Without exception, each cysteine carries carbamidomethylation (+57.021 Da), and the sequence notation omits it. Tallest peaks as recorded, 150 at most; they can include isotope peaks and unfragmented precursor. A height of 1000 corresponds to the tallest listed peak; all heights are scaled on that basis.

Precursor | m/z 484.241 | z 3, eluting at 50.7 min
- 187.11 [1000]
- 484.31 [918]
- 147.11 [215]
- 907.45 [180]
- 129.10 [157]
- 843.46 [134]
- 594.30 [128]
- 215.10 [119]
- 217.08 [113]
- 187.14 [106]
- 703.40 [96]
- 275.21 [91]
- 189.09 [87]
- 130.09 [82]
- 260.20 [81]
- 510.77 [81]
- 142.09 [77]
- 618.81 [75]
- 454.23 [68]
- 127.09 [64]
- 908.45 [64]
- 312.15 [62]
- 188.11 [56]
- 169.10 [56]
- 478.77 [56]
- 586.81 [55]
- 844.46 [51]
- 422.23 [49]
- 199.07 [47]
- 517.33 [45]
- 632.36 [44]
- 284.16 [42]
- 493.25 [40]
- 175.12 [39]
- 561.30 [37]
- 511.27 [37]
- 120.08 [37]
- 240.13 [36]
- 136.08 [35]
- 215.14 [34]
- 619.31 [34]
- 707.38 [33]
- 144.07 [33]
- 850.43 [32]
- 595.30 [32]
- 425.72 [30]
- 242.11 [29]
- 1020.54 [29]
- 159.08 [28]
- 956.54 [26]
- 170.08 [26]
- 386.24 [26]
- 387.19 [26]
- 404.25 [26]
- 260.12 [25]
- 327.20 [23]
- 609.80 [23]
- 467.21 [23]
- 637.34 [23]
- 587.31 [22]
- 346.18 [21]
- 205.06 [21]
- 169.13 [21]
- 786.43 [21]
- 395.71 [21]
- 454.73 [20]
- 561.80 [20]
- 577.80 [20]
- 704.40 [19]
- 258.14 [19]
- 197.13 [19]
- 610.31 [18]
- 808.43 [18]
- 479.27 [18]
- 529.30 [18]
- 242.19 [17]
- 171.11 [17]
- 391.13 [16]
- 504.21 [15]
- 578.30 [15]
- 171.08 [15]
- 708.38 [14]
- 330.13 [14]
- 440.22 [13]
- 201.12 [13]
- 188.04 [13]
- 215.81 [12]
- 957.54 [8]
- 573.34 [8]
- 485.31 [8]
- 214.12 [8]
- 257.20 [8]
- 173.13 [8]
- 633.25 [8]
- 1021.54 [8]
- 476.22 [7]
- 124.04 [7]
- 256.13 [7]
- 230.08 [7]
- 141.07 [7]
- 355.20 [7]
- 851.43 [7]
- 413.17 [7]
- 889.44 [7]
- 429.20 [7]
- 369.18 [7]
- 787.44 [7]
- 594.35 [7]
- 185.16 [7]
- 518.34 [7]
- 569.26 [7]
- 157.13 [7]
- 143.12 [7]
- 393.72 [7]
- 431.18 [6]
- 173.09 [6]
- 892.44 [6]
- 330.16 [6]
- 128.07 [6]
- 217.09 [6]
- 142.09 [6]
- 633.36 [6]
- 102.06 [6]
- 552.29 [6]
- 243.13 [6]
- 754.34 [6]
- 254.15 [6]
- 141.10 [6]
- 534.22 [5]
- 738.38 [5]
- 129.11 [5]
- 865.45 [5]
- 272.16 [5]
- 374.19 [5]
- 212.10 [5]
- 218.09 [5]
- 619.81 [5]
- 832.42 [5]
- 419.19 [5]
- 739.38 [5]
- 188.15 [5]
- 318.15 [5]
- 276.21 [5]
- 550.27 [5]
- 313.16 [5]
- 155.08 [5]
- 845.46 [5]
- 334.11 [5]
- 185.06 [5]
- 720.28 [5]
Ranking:
* DVDTLGM[Oxidation]ADIEKK	0.99
Calculated monoisotopic mass: 1449.7021 Da | Cleavages seen: 11 of 12 | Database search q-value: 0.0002 | Order not shown by the fragments: D1-V2
Peak labels:
* 102.06 = imm(E)
* 129.10 = y1-H2O+
* 130.09 = y1-NH3+
* 143.12 = LG-CO internal
* 147.11 = y1+
* 171.11 = LG internal
* 187.11 = a2+
* 187.14 = TL-CO internal
* 188.11 = a2+ isotope
* 188.15 = TL-CO internal isotope
* 189.09 = DT-CO internal
* 197.13 = TL-H2O internal
* 199.07 = DT-H2O internal
* 205.06 = GM[Oxidation] internal
* 215.10 = b2+
* 215.14 = TL internal
* 217.08 = DT internal
* 218.09 = DT internal isotope
* 240.13 = EK-H2O internal
* 243.13 = IE internal
* 254.15 = TLG-H2O internal
* 257.20 = y2-H2O+
* 258.14 = EK internal
* 272.16 = TLG internal
* 275.21 = y2+
* 276.21 = y2+ isotope
* 312.15 = DTL-H2O internal
* 313.16 = DTL-H2O internal isotope
* 318.15 = LGM[Oxidation] internal
* 330.13 = b3+
* 330.16 = DTL internal
* 334.11 = M[Oxidation]AD internal
* 386.24 = y3-H2O+
* 387.19 = DTLG internal
* 391.13 = GM[Oxidation]AD internal
* 393.72 = y7-CH4SO++
* 404.25 = y3+
* 413.17 = b4-H2O+
* 422.23 = y8-CH4SO++
* 425.72 = y7++
* 429.20 = ADIE internal
* 431.18 = b4+
* 454.23 = y8++
* 454.73 = y8++ isotope
* 478.77 = y9-CH4SO++
* 479.27 = y9-CH4SO++ isotope
* 510.77 = y9++
* 511.27 = y9++ isotope
* 517.33 = y4+
* 518.34 = y4+ isotope
* 529.30 = y10-CH4SO++
* 552.29 = y10-H2O++
* 561.30 = y10++
* 561.80 = y10++ isotope
* 586.81 = y11-CH4SO++
* 587.31 = y11-CH4SO++ isotope
* 609.80 = y11-H2O++
* 610.31 = y11-H2O++ isotope
* 618.81 = y11++
* 619.31 = y11++ isotope
* 619.81 = y11++ 2nd isotope
* 632.36 = y5+
* 633.36 = y5+ isotope
* 703.40 = y6+
* 704.40 = y6+ isotope
* 786.43 = y7-CH4SO+
* 787.44 = y7-CH4SO+ isotope
* 832.42 = y7-H2O+
* 843.46 = y8-CH4SO+
* 844.46 = y8-CH4SO+ isotope
* 845.46 = y8-CH4SO+ 2nd isotope
* 850.43 = y7+
* 851.43 = y7+ isotope
* 889.44 = y8-H2O+
* 907.45 = y8+
* 908.45 = y8+ isotope
* 956.54 = y9-CH4SO+
* 957.54 = y9-CH4SO+ isotope
* 1020.54 = y9+
* 1021.54 = y9+ isotope

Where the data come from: Enzymatic digestion was performed using trypsin. Instrument: Q Exactive HF.